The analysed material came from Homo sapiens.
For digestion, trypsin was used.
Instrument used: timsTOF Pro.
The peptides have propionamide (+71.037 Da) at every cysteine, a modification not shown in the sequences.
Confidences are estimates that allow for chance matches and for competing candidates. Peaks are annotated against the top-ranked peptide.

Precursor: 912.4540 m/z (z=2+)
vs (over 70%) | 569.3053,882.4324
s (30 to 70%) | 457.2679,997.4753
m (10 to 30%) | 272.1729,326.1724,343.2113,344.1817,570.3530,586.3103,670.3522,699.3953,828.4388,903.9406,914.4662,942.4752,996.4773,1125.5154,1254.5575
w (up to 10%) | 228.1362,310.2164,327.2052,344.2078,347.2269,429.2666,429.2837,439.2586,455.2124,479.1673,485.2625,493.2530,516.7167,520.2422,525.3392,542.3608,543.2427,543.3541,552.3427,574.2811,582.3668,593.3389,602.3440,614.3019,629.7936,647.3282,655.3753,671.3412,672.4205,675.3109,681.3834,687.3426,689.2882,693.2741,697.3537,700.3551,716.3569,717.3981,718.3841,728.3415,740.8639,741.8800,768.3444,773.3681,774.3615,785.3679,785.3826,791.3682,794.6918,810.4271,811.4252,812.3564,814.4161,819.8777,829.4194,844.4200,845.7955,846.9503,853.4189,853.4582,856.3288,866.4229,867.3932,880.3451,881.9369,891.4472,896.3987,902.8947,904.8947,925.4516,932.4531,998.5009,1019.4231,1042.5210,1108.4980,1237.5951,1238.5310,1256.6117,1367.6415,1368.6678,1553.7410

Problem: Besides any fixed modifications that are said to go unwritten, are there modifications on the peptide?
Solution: Modifications to report: none.

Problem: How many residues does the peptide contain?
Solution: Peptide length = 16 residues.

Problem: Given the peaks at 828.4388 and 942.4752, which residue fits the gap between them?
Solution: The residue mass of asparagine (N) is 114.0429, which matches the gap of 114.0364.

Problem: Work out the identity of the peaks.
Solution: 569.3053 -> y5+ | 882.4324 -> y8+ | 457.2679 -> b4+ | 1125.5154 -> y10+ | 1254.5575 -> y11+ | 942.4752 -> b8+ | 996.4773 -> y9+ | 670.3522 -> y6+ | 828.4388 -> b7+ | 344.1817 -> b3+ | 570.3530 -> b5+ | 272.1729 -> y2+ | 699.3953 -> b6+ | 903.9406 -> precursor-NH3++ | 326.1724 -> b3-H2O+ | 343.2113 -> y3+ | 681.3834 -> b6-H2O+ | 1367.6415 -> y12+ | 811.4252 -> b7-H2O+ 13C | 810.4271 -> b7-H2O+ | 552.3427 -> b5-H2O+ | 485.2625 -> ELLE internal | 925.4516 -> b8-NH3+ | 439.2586 -> b4-H2O+ | 740.8639 -> y13++ | 768.3444 -> y7-NH3+ | 1108.4980 -> y10-NH3+ | 675.3109 -> y12-H2O++ | 1237.5951 -> b11-H2O+ | 785.3826 -> y7+

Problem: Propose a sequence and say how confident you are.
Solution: LTELLEENPDTPEAPR
Confidence: 99%

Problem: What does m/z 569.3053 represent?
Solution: The m/z 569.3053 peak is y5+, meaning the last 5 residues (PEAPR), charge 1+.

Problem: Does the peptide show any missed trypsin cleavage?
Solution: The peptide contains none.